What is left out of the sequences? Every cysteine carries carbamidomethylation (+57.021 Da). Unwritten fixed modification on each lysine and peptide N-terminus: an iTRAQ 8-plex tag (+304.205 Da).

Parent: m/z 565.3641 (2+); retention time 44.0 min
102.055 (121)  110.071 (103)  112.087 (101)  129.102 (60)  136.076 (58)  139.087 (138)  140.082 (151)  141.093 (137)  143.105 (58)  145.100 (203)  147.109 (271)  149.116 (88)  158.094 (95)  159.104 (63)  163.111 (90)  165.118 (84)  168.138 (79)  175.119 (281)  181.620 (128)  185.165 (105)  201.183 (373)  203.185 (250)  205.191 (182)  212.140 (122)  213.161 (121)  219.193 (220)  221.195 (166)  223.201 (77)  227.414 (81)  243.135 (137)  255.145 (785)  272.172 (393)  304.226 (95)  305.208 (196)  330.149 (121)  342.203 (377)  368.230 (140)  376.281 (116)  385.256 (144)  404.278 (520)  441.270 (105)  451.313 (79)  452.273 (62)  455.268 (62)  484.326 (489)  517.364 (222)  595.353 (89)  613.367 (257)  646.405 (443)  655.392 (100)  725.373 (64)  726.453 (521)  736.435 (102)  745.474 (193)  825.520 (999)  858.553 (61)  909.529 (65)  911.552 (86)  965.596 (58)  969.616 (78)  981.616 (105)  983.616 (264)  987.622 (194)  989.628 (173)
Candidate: VIEVLPR
How sure: almost certain, 99%
Not ruled out: none close
Precursor error: -3.3 ppm; Explained intensity: 45%; Cleavages seen: 6 of 6; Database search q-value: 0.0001; Precursor neutral mass: 1128.714 Da
Annotation: immonium E (102.055); immonium R-NH3 (112.087); y1-NH3 (158.094); y1 (175.119); y2-NH3 (255.145); y2 (272.172); int(IEV) (342.203); y3-NH3 (368.230); a1 (376.281); y3 (385.256); b1 (404.278); y4 (484.326); b2 (517.364); y5-H2O (595.353); y5 (613.367); b3 (646.405); y6 (726.453); b4 (745.474); b5 (858.553)

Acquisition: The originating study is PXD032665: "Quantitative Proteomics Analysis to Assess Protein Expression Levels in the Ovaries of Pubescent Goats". Material from Capra hircus was analysed. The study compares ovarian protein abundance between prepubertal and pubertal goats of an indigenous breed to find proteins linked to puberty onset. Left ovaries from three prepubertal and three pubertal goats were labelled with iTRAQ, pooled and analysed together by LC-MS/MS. Conditions of this sample: strain: Anhui white goat; material: ovary; itraq mix: prepubertal and pubertal ovaries. Proteolysis was carried out with trypsin. Instrument = Q Exactive HF.